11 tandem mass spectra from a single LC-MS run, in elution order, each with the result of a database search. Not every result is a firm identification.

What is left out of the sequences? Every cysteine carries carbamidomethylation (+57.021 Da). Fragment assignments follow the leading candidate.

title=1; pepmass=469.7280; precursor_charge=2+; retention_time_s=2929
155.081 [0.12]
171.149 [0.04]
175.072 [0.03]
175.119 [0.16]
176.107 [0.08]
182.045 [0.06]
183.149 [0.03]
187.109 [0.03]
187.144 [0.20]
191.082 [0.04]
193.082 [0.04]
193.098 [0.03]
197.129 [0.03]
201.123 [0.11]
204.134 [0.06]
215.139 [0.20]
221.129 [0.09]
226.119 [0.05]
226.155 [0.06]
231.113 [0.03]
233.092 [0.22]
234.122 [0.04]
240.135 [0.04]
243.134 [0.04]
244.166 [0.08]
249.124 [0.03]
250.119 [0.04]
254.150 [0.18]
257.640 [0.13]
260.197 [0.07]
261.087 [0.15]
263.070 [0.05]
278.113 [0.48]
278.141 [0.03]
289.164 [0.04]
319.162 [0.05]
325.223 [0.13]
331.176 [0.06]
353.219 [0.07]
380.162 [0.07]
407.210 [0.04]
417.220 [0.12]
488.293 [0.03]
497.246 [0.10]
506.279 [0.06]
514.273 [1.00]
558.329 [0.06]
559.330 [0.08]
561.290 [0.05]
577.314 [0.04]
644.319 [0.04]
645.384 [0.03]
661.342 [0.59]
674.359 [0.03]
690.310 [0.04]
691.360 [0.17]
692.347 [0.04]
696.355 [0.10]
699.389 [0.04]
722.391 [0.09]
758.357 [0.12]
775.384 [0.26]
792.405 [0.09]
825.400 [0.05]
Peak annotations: y1 at 175.119; y2 at 289.164; y3 at 417.220; y4 at 514.273; y4^2 at 257.640; y5 at 661.342; y5^2 at 331.176; y6 at 775.384; b2 at 278.113; y4-NH3 at 497.246; y4-NH3^2 at 249.124; y5-NH3 at 644.319; y6-NH3 at 758.357; b2-NH3 at 261.087; a2 at 250.119; int. PQ at 226.119
Sequence: YNFPQNR [0.99]
Error: +0.9 ppm | Precursor neutral mass: 937.441 Da | Termini: one end was not made by the enzyme

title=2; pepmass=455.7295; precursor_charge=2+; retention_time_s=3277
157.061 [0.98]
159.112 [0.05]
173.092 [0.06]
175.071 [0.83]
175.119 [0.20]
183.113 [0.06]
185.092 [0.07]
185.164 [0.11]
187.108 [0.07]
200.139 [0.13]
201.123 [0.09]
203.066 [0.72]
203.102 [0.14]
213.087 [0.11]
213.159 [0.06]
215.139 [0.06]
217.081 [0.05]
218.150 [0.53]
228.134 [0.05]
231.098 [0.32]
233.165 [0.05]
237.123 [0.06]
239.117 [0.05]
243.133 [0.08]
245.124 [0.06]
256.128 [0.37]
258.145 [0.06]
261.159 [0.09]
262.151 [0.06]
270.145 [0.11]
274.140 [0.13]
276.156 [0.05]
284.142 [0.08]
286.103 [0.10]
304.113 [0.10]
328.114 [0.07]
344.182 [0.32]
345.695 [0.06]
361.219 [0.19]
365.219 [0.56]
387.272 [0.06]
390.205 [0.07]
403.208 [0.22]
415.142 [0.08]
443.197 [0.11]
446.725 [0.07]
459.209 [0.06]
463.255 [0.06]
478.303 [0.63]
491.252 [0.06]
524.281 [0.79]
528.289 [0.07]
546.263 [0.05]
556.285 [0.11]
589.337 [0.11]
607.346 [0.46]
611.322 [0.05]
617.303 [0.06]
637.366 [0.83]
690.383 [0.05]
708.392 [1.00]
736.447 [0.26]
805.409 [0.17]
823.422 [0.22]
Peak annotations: y2 at 218.150; y3 at 365.219; y4 at 478.303; y5 at 607.346; y6 at 708.392; y7 at 823.422; b2 at 203.066; b3 at 304.113; y2-H2O at 200.139; y2-NH3 at 201.123; y5-H2O at 589.337; y6-H2O at 690.383; y6-H2O^2 at 345.695; y7-H2O at 805.409; y7-H2O^2 at 403.208; b3-H2O at 286.103; b4-H2O at 415.142; a2 at 175.071; precursor-H2O^2 at 446.725; int. TE-CO at 203.102; int. TE-H2O at 213.087; int. EL-CO at 215.139; int. DT at 217.081; int. TE at 231.098; int. LF-CO at 233.165; int. EL at 243.133; int. LF at 261.159; int. TEL at 344.182; int. ELF at 390.205; int. DTEL at 459.209; int. TELF at 491.252
Sequence: SDTELFAK [0.99]
Error: +0.1 ppm | Precursor neutral mass: 909.444 Da | Termini: one end was not made by the enzyme

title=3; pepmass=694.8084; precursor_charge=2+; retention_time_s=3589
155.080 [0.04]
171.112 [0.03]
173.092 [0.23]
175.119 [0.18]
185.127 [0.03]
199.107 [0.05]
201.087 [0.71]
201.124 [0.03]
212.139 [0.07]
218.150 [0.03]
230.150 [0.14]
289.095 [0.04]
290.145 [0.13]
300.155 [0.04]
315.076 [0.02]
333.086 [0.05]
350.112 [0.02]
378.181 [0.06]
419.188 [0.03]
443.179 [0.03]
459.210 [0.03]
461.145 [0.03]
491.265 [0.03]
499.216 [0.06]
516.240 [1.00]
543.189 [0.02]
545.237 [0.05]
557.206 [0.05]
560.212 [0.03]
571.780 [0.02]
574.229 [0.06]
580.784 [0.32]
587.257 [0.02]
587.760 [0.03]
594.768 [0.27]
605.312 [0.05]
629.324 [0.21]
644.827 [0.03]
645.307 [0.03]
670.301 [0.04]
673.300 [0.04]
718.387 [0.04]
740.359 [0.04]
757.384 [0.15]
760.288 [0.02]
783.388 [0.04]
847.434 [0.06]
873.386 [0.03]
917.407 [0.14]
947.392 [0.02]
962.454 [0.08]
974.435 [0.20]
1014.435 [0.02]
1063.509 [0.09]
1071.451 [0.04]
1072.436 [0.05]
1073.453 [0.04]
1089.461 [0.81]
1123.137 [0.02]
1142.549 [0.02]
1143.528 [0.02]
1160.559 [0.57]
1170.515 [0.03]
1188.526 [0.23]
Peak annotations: y1 at 175.119; y2 at 290.145; y3 at 419.188; y4 at 516.240; y5 at 629.324; y6 at 757.384; y7 at 917.407; y7^2 at 459.210; y8 at 974.435; y9 at 1089.461; y9^2 at 545.237; y10 at 1188.526; y10^2 at 594.768; b2 at 201.087; b3 at 300.155; b7 at 760.288; y4-NH3 at 499.216; y6-NH3 at 740.359; y9-H2O at 1071.451; y9-NH3 at 1072.436; y10-H2O at 1170.515; a2 at 173.092; int. CQ at 289.095; int. N[+0.9840]GC at 333.086; int. N[+0.9840]GCQ at 461.145
Sequence: AEVN[+0.9840]GCQLPEDR [0.99]
Error: -1.1 ppm | Precursor neutral mass: 1387.602 Da

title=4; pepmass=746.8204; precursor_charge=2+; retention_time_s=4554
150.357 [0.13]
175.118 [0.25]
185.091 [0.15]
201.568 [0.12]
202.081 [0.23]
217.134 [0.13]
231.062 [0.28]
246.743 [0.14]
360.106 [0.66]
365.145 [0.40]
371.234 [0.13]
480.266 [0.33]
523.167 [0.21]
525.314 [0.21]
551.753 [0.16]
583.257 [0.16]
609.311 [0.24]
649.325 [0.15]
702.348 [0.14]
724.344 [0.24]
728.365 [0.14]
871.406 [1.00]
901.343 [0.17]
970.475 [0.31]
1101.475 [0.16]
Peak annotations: y1 at 175.118; y4 at 480.266; y5 at 609.311; y6 at 724.344; y7 at 871.406; y8 at 970.475; b2 at 231.062; b3 at 360.106; b4 at 523.167
Sequence: DDEYVFDEPAHR [0.99]
Error: -0.3 ppm | Precursor neutral mass: 1491.626 Da | Termini: one end was not made by the enzyme

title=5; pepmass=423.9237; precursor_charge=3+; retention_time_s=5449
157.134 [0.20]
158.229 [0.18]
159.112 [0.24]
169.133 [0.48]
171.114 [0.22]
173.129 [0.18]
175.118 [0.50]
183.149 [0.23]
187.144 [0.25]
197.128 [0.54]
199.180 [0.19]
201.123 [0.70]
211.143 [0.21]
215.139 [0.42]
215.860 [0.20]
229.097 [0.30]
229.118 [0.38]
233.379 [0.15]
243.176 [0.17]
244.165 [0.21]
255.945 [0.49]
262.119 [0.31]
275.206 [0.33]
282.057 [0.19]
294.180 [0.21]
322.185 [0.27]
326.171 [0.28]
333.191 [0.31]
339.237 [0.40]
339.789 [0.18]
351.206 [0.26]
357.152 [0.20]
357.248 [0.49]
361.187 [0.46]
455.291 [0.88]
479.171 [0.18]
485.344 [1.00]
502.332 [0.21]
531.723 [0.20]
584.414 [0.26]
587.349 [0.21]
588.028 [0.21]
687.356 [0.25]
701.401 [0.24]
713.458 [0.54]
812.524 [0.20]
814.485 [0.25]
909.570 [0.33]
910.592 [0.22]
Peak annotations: y2 at 275.206; y4 at 485.344; y4^2 at 243.176; y5 at 584.414; y6 at 713.458; y7 at 812.524; y8 at 909.570; y8^2 at 455.291; b3 at 262.119; b4 at 361.187; a4 at 333.191; int. PVE at 326.171; int. PLK at 339.237
Sequence: FGGVPVEVPLKK [0.99]
Error: +0.0 ppm | Precursor neutral mass: 1268.749 Da | Termini: one end was not made by the enzyme

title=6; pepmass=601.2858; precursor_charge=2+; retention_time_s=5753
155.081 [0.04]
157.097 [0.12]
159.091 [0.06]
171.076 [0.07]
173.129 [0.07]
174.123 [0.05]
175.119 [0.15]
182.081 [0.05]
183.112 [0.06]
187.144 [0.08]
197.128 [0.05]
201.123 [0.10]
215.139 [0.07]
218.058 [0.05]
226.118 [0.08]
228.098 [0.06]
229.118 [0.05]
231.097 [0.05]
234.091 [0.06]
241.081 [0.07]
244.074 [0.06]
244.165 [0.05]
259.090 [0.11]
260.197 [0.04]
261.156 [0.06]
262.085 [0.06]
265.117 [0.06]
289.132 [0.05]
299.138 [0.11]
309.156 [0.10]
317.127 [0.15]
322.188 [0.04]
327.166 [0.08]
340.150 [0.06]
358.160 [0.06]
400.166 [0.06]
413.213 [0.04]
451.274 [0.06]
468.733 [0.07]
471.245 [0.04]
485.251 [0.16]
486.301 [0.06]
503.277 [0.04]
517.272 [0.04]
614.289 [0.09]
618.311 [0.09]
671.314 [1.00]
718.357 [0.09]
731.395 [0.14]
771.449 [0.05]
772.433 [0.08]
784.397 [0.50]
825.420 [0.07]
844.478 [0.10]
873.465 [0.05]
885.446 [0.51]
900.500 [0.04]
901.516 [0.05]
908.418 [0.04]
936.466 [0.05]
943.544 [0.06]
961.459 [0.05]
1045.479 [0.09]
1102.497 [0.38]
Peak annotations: y1 at 175.119; y2 at 322.188; y3 at 485.251; y4 at 614.289; y5 at 671.314; y6 at 784.397; y7 at 885.446; y8 at 1045.479; y9 at 1102.497; b2 at 157.097; b3 at 317.127; b4-H2O at 400.166; a3 at 289.132; int. TI-CO at 187.144; int. TI-H2O at 197.128; int. TI at 215.139; int. GC at 218.058; int. CT-CO at 234.091; int. CT-H2O at 244.074; int. CT at 262.085
Sequence: VGCTIGEYFR [0.99]
Error: -2.2 ppm | Precursor neutral mass: 1200.557 Da | Termini: one end was not made by the enzyme

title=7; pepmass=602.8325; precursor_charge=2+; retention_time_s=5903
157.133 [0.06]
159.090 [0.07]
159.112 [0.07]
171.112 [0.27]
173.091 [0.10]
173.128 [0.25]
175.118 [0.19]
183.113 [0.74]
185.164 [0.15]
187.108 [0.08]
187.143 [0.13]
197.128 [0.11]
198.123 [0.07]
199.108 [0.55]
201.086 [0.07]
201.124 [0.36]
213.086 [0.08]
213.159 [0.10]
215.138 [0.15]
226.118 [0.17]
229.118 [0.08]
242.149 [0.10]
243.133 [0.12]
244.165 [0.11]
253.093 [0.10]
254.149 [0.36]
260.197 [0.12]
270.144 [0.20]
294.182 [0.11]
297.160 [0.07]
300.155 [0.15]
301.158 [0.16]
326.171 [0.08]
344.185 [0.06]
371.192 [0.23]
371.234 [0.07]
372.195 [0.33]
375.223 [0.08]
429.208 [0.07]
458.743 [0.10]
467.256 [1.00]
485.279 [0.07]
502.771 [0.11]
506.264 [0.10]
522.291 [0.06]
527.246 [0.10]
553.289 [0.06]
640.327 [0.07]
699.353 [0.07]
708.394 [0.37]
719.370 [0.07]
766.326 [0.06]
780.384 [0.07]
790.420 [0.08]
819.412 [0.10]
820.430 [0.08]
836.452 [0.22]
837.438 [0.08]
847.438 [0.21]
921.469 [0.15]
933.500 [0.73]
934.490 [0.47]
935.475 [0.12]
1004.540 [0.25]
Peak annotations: y2 at 294.182; y4 at 522.291; y6 at 708.394; y7 at 836.452; y8 at 933.500; y8^2 at 467.256; y9 at 1004.540; y9^2 at 502.771; y10^2 at 553.289; b2 at 201.124; y7-NH3 at 819.412; y8-NH3^2 at 458.743; b2-H2O at 183.113; b3-H2O at 254.149; b8-H2O at 780.384; a2 at 173.128; a3 at 244.165; int. SV-CO at 159.112; int. TA at 173.091; int. SV at 187.108; int. PQ-CO at 198.123; int. PQ at 226.118; int. DL at 229.118; int. TAP at 270.144; int. PQSVD at 527.246; int. PQSVDL at 640.327
Sequence: VTAPQSVDLFK [0.99]
Error: +0.4 ppm | Precursor neutral mass: 1203.650 Da | Termini: one end was not made by the enzyme

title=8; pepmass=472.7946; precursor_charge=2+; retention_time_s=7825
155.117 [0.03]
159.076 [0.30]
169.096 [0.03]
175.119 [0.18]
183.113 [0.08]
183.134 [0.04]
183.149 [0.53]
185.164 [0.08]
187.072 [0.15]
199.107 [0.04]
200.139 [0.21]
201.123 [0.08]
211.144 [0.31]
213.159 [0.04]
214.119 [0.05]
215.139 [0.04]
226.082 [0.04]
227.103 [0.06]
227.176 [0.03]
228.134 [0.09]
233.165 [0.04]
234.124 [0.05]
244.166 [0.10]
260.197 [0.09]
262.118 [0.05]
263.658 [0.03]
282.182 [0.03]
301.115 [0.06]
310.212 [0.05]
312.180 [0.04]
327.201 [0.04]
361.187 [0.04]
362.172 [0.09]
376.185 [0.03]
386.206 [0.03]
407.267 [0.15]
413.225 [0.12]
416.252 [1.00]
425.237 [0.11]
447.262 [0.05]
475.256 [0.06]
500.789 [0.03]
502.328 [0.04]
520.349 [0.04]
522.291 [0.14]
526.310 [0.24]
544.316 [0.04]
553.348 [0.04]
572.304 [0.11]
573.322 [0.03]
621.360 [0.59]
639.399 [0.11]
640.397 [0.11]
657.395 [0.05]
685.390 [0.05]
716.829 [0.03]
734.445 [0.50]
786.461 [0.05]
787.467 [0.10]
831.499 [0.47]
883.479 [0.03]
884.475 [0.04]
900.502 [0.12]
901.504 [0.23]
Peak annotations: y2 at 260.197; y3 at 407.267; y4 at 522.291; y5 at 621.360; y6 at 734.445; y7 at 831.499; y7^2 at 416.252; b2 at 211.144; b6 at 685.390; a2 at 183.149; a6 at 657.395; int. IV-CO at 185.164; int. IV at 213.159; int. PIV at 310.212; int. VDF at 362.172; int. DFL at 376.185; int. PIVD at 425.237; int. IVDF at 475.256; int. PIVDF at 572.304
Sequence: IPIVDFLK [0.99]
Error: +0.4 ppm | Precursor neutral mass: 943.575 Da | Termini: one end was not made by the enzyme

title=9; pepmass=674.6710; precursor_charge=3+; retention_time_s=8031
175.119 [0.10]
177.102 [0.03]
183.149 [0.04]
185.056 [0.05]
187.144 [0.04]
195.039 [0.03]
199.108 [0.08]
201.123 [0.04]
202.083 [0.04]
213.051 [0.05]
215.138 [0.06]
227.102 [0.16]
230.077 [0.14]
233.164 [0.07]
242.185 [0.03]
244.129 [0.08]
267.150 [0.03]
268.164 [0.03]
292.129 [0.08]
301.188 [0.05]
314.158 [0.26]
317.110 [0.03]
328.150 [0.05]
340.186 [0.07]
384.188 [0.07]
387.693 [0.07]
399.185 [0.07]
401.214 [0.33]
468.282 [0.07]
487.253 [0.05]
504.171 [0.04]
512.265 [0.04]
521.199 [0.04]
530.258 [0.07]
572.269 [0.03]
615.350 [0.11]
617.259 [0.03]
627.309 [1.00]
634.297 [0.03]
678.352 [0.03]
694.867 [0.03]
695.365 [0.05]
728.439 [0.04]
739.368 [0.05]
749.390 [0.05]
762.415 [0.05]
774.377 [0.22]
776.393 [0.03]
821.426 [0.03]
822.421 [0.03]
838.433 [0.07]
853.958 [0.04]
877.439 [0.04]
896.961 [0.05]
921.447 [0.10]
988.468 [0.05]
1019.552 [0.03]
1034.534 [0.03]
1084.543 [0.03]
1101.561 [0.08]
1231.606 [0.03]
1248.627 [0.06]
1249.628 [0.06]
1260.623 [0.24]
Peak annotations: y1 at 175.119; y3 at 401.214; y4 at 530.258; y5 at 627.309; y5^2 at 314.158; y6 at 774.377; y6^2 at 387.693; y7 at 921.447; y8 at 1034.534; y10 at 1260.623; y11^2 at 694.867; y15^2 at 896.961; b2 at 230.077; b3 at 317.110; b5 at 521.199; b9 at 988.468; b10 at 1101.561; b11 at 1248.627; y3-NH3 at 384.188; b2-NH3 at 213.051; b5-NH3 at 504.171; b6-NH3 at 617.259; b10-NH3 at 1084.543; b11-NH3 at 1231.606; a2 at 202.083; int. PE-CO at 199.108; int. PE at 227.102; int. IK at 242.185; int. SGF at 292.129; int. PEL at 340.186; int. IKPE at 468.282; int. PELF at 487.253; y11^2 isotope at 695.365; b11 isotope at 1249.628
Sequence: DNSGFIKPELFFPEPER [0.99]
Error: +0.9 ppm | Precursor neutral mass: 2020.991 Da | Termini: one end was not made by the enzyme

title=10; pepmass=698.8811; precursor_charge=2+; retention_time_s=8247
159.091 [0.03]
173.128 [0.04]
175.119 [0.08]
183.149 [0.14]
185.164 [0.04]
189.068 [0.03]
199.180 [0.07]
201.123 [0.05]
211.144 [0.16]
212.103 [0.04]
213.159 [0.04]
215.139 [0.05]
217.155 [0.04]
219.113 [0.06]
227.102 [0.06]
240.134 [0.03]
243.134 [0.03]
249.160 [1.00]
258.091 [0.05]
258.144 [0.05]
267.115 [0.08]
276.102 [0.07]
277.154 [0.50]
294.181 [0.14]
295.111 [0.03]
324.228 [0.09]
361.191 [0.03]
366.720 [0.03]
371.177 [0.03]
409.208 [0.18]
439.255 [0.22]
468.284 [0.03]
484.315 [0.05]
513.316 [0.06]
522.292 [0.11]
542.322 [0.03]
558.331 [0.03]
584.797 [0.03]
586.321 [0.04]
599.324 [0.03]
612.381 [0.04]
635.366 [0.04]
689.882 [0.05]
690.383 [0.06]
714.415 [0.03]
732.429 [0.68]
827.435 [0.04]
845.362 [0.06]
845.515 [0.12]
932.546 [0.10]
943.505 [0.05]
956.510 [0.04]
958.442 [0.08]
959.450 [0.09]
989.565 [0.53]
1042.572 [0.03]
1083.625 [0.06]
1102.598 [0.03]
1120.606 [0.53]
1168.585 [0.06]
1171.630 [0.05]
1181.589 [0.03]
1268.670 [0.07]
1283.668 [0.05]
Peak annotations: y2 at 294.181; y3 at 409.208; y4 at 522.292; y6 at 732.429; y6^2 at 366.720; y7 at 845.515; y8 at 932.546; y9 at 989.565; y10 at 1120.606; y11 at 1283.668; b2 at 277.154; y6-H2O at 714.415; y10-H2O at 1102.598; a2 at 249.160; precursor-H2O^2 at 689.882; int. SL-CO at 173.128; int. LP-CO at 183.149; int. MG at 189.068; int. SL at 201.123; int. LP at 211.144; int. GSL-H2O at 240.134; int. MGS-H2O at 258.091; int. GSL at 258.144; int. YM-CO at 267.115; int. MGS at 276.102; int. YM at 295.111; int. LPL at 324.228; int. PLID at 439.255; int. PLIDF at 586.321; precursor-H2O^2 isotope at 690.383
Sequence: LYMGSLPLIDFK [0.99]
Error: +0.3 ppm | Precursor neutral mass: 1395.748 Da | Termini: one end was not made by the enzyme

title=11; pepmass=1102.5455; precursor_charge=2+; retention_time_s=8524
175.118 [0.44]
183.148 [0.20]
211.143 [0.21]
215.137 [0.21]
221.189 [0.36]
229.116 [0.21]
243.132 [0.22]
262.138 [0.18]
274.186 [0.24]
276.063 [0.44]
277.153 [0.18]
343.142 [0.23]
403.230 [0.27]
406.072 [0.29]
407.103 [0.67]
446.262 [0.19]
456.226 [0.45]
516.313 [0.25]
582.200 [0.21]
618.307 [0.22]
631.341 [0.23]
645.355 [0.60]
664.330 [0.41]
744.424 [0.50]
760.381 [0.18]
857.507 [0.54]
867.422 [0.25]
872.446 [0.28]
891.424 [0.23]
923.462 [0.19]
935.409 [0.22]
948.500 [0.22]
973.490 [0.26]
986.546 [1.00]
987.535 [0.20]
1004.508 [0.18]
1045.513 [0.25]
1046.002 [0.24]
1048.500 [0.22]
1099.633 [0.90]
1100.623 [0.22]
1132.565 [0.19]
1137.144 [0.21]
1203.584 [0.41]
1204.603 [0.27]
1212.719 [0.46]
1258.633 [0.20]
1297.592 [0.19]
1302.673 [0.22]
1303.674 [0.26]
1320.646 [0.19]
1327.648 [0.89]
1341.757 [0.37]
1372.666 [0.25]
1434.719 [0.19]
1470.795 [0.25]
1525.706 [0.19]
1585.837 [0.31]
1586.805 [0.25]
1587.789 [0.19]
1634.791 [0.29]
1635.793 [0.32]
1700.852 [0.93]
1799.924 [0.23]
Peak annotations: y2 at 262.138; y4 at 446.262; y6 at 631.341; y7 at 760.381; y8 at 891.424; y9 at 1004.508; y10 at 1132.565; y12 at 1302.673; y15 at 1634.791; y20^2 at 1045.513; b2 at 211.143; b5 at 456.226; a2 at 183.148; y12 isotope at 1303.674; y15 isotope at 1635.793
Sequence: IPGGMISNMVAQLMEANALDK as its M+1 isotope [0.45] / IPGGMISN[+0.9840]MVAQLMEANALDK [0.40]
Precursor neutral mass: 2203.076 Da (M+1 peak)

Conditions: The sample comes from Aquifex aeolicus. Recorded for this sample: strain: VF5; material: cells; medium: SME mineral medium with thiosulfate under H2/CO2; time: late exponential phase; extract: total protein extract (5% SDS), S-Trap digestion. The peptides come from proteins digested with trypsin. The instrument was Q Exactive, and the fragmentation method was HCD.